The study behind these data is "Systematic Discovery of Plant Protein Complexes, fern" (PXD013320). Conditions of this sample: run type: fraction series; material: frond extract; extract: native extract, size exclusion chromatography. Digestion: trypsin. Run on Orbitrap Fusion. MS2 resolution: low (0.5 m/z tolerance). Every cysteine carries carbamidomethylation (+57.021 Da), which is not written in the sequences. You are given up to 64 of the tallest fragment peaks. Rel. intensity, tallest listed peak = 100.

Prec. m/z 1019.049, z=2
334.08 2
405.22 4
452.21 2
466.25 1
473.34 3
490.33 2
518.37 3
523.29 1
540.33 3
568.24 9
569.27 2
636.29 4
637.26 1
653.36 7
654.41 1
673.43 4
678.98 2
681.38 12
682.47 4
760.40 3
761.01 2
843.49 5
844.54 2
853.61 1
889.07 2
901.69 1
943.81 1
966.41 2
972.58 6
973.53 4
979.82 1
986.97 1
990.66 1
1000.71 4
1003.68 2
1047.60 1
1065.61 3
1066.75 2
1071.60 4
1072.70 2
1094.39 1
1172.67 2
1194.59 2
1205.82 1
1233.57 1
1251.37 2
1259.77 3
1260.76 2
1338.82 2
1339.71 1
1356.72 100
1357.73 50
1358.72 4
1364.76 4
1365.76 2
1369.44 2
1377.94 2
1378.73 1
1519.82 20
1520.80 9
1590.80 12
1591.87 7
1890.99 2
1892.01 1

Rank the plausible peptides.
IGYIAYPSTVEGLGDQLLK, 99%

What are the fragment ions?
- b3, 334.08
- b5, 518.37
- a6, 653.36
- y6, 673.43
- b6, 681.38
- b6 isotope, 682.47
- y8, 843.49
- y8 isotope, 844.54
- y9, 972.58
- y9 isotope, 973.53
- b10-H2O, 1047.60
- b10, 1065.61
- y10, 1071.60
- y10 isotope, 1072.70
- b11, 1194.59
- y12, 1259.77
- y12 isotope, 1260.76
- y13-H2O, 1338.82
- y13, 1356.72
- y13 isotope, 1357.73
- b13, 1364.76
- b13 isotope, 1365.76
- y14, 1519.82
- y14 isotope, 1520.80
- y15, 1590.80
- y15 isotope, 1591.87
- b18, 1890.99
- b18 isotope, 1892.01

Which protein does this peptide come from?
Aminotransferase class I/classII large domain-containing protein (KP509_22G058700, A0A8T2S8H6), residues 127 to 145.

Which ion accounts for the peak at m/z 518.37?
m/z 518.37 is labelled b5, which refers to the first 5 residues (IGYIA), charge 1+.

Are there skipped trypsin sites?
Zero.

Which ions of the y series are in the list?
y6, y8, y9, y10, y12, y13, y14 and y15.